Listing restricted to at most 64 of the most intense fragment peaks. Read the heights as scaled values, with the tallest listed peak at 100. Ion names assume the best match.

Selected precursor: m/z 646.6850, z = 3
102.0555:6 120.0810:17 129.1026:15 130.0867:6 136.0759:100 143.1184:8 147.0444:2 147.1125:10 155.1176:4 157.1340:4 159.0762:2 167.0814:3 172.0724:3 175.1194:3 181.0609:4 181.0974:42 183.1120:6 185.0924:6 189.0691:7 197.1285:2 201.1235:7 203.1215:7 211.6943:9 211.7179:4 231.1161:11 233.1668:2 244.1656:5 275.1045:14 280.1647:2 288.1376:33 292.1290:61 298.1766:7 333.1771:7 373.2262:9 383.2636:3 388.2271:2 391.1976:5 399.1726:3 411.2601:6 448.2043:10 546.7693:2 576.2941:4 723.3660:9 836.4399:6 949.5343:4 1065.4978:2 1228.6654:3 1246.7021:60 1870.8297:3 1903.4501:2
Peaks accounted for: 147.11 y1 +K, 333.18 y3 +GE, 448.20 y4 +N[Deamidated], 576.29 y5 +K, 723.37 y6 +F, 949.53 y8 +LI, 1246.70 y11 +PSL, 292.13 b2 +YQ, 391.20 b3 +V, 129.10 y1-H2O, 130.09 y1-NH3, 275.10 b2-NH3, 167.08 PS-H2O internal, 183.11 SL-H2O internal, 185.09 PS internal, 189.07 MG internal, 201.12 SL internal, 203.12 VM-CO internal, 231.12 VM internal, 280.16 IPS-H2O internal, 288.14 VMG internal, 298.18 IPS internal, 411.26 IPSL internal, 102.06 immonium E, 120.08 immonium F, 136.08 immonium Y
Best hit: YQVMGIPSLLIFKN[Deamidated]GEK
Probability correct: 99%
Chemical formula: C90H144N20O25S; Calculated mass: 1937.0332 Da; Precursor mass error: -0.0 ppm; Matched intensity: 76%; Bonds covered: 9 of 16; Protein: Thioredoxin-like protein YdbP (ydbP, P96611); Position in protein: 66-82

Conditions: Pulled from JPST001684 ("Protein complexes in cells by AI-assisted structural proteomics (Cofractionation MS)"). The origin of the sample is Bacillus subtilis subsp. subtilis str. 168. Sample details: strain: 168. The protease here was trypsin. Acquisition instrument: Q Exactive.